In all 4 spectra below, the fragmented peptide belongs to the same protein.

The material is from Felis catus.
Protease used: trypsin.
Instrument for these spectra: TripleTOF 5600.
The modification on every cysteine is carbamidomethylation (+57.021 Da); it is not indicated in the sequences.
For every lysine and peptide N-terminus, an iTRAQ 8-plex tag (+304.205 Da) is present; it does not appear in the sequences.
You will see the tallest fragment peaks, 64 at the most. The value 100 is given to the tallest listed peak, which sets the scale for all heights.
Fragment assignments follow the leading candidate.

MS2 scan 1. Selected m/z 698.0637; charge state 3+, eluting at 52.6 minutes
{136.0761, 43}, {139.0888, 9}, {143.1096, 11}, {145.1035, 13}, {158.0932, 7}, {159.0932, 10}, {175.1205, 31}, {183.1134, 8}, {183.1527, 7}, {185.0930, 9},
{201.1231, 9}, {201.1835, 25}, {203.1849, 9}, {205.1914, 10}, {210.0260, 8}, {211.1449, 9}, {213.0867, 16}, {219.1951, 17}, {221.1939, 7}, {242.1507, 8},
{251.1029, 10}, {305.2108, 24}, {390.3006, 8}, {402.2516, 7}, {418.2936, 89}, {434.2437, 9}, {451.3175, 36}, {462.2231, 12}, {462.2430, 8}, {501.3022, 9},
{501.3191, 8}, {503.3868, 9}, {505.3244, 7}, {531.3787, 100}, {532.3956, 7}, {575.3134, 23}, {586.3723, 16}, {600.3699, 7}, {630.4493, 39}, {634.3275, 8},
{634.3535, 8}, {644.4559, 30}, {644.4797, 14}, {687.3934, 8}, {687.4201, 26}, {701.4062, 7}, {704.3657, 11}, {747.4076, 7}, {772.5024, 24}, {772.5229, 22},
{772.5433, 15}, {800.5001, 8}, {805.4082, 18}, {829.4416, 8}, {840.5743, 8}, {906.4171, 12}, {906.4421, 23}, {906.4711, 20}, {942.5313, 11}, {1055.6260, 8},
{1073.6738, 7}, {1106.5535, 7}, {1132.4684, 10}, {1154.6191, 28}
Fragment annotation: [(175.1205, "y1 +R"), (462.2231, "y4 +SAE"), (575.3134, "y5 +L"), (704.3657, "y6 +E"), (805.4082, "y7 +T"), (906.4421, "y8 +T"), (1106.5535, "y10 +SL"), (418.2936, "b1 +L"), (531.3787, "b2 +L"), (644.4559, "b3 +L"), (772.5229, "b4 +Q"), (158.0932, "y1-NH3"), (829.4416, "y15-NH3^2+"), (1055.6260, "b7-H2O"), (390.3006, "a1"), (503.3868, "a2"), (305.2108, "tag ion")]
Rank 1: LLLQVDSLTTELSAER
Reliability: confident

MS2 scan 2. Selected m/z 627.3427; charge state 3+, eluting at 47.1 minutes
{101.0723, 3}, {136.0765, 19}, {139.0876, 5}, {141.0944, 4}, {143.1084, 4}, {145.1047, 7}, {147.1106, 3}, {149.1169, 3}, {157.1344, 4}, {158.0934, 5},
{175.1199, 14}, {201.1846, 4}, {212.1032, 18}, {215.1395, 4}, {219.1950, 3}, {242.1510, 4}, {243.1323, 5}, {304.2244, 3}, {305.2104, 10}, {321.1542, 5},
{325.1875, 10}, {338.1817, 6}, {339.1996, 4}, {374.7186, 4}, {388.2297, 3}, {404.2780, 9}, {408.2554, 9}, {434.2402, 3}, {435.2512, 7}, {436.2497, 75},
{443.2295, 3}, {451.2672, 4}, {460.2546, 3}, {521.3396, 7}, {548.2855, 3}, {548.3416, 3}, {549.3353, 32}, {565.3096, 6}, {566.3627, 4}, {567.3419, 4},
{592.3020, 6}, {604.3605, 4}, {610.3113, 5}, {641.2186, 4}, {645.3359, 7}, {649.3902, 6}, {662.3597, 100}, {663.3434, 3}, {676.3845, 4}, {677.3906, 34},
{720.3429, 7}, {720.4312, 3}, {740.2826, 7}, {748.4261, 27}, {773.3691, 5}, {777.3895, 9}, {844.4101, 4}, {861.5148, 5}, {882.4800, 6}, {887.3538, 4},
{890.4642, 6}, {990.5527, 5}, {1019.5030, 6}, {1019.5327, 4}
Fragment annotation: [(175.1199, "y1 +R"), (338.1817, "y2 +Y"), (451.2672, "y3 +L"), (565.3096, "y4 +N"), (662.3597, "y5 +P"), (777.3895, "y6 +D"), (890.4642, "y7 +L"), (1019.5030, "y8 +E"), (436.2497, "b1 +M"), (549.3353, "b2 +I"), (677.3906, "b3 +Q"), (748.4261, "b4 +A"), (861.5148, "b5 +L"), (990.5527, "b6 +E"), (158.0934, "y1-NH3"), (321.1542, "y2-NH3"), (434.2402, "y3-NH3"), (548.2855, "y4-NH3"), (645.3359, "y5-NH3"), (408.2554, "a1"), (521.3396, "a2"), (649.3902, "a3"), (720.4312, "a4"), (212.1032, "PN internal"), (215.1395, "LE-CO internal"), (242.1510, "IQ internal"), (243.1323, "LE internal"), (325.1875, "PNL internal"), (136.0765, "Y immonium"), (305.2104, "tag ion")]
Rank 1: MIQALELDPNLYR
Reliability: confident

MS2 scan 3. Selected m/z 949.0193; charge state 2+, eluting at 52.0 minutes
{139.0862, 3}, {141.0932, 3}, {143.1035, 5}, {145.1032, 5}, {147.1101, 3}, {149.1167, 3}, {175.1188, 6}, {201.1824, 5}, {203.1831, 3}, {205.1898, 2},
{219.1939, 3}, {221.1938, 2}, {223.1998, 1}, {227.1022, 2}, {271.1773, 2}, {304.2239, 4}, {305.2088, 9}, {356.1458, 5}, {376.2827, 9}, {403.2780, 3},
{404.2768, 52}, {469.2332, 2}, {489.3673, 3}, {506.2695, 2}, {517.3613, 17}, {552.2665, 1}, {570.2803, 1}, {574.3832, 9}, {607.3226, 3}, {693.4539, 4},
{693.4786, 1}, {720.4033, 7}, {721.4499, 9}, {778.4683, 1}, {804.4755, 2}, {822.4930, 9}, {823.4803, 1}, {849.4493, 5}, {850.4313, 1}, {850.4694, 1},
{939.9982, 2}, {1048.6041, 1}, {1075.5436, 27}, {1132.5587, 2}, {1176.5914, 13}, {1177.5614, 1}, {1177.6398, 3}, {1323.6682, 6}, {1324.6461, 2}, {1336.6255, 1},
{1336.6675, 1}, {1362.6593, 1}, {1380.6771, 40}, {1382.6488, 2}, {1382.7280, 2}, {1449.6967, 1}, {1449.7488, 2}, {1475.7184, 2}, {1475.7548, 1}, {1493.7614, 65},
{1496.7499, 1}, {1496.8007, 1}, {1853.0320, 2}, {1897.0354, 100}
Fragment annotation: [(175.1188, "y1 +R"), (506.2695, "y4 +SML"), (607.3226, "y5 +T"), (720.4033, "y6 +I"), (849.4493, "y7 +E"), (1075.5436, "y9 +PE"), (1176.5914, "y10 +T"), (1323.6682, "y11 +F"), (1380.6771, "y12 +G"), (1493.7614, "y13 +L"), (404.2768, "b1 +V"), (517.3613, "b2 +L"), (574.3832, "b3 +G"), (721.4499, "b4 +F"), (822.4930, "b5 +T"), (1048.6041, "b7 +PE"), (1177.6398, "b8 +E"), (271.1773, "y2-NH3"), (1362.6593, "y12-H2O"), (1475.7548, "y13-H2O"), (376.2827, "a1"), (489.3673, "a2"), (693.4539, "a4"), (1897.0354, "precursor"), (227.1022, "PE internal"), (356.1458, "PEE internal"), (305.2088, "tag ion")]
Rank 1: VLGFTPEEITSMLR
Reliability: confident

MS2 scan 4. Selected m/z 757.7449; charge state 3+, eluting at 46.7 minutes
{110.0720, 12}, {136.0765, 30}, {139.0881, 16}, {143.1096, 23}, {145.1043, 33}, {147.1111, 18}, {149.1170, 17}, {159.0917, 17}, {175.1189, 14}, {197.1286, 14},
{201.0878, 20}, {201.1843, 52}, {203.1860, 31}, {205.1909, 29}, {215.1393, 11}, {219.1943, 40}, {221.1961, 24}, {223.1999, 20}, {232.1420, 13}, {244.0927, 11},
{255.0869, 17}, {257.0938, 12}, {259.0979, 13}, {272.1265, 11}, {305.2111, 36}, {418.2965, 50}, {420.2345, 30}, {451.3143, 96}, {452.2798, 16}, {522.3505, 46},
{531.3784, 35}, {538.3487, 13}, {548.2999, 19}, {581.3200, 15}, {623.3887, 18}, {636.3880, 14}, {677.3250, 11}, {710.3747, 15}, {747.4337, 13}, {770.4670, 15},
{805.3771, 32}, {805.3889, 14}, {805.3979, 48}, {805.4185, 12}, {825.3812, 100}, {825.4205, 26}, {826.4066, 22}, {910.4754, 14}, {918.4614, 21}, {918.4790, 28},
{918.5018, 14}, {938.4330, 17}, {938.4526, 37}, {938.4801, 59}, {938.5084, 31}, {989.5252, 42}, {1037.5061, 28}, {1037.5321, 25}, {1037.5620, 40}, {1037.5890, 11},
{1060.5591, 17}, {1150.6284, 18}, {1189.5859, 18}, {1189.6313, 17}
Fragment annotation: [(451.3143, "y1 +K"), (522.3505, "y2 +A"), (636.3880, "y3 +N"), (910.4754, "y13^2+"), (452.2798, "b1 +F"), (581.3200, "b2 +E"), (710.3747, "b3 +E"), (825.3812, "b4 +D"), (938.4801, "b5 +L"), (1037.5321, "b6 +V"), (1150.6284, "b7 +L"), (747.4337, "y4-NH3"), (305.2111, "tag ion")]
Rank 1: FEEDLVLLEDQNAK
Reliability: confident

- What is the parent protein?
  Myosin heavy chain 14 (MYH14, A0ABI8A7B1).